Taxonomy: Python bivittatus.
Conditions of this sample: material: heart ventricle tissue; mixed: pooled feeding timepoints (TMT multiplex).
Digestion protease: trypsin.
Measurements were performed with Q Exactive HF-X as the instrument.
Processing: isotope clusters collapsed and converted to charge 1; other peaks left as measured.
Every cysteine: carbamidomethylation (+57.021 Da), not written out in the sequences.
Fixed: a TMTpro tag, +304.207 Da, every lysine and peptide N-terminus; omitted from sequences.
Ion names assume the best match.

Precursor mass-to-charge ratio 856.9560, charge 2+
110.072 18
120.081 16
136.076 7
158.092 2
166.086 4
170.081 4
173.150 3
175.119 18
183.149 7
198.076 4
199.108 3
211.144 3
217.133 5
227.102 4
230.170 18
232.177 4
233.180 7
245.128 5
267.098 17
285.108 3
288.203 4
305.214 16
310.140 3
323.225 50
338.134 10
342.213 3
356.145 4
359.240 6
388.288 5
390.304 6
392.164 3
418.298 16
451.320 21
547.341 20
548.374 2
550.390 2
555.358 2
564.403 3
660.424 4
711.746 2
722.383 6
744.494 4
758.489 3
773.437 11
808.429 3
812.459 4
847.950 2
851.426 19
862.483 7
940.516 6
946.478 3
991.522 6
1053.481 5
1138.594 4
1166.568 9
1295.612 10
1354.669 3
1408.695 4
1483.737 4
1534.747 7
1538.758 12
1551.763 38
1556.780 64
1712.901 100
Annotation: 120.081: imm. F; 158.092: y1-17; 175.119: y1; 288.203: y2; 305.214: tag ion; 342.213: y3-17; 359.240: y3; 390.304: a1; 418.298: b1; 547.341: b2; 660.424: b3; 722.383: y6; 847.950: parent-18^2+; 851.426: y7; 862.483: b5; 991.522: b6; 1053.481: y9; 1138.594: b7; 1166.568: y10; 1295.612: y11; 1354.669: b9; 1712.901: parent
Match: LEISDEFSEAIR [0.99]
PTMs: only the fixed ones; Elemental formula: C69[13C]7H122N16[15N]2O26; Theoretical neutral mass: 1711.8953 Da; Backbone bonds with an ion: 9 of 11; Protein match: EH domain-containing protein 2 (EHD2, A0A9F2MZI5); Position in protein: 192-203; Species: Python bivittatus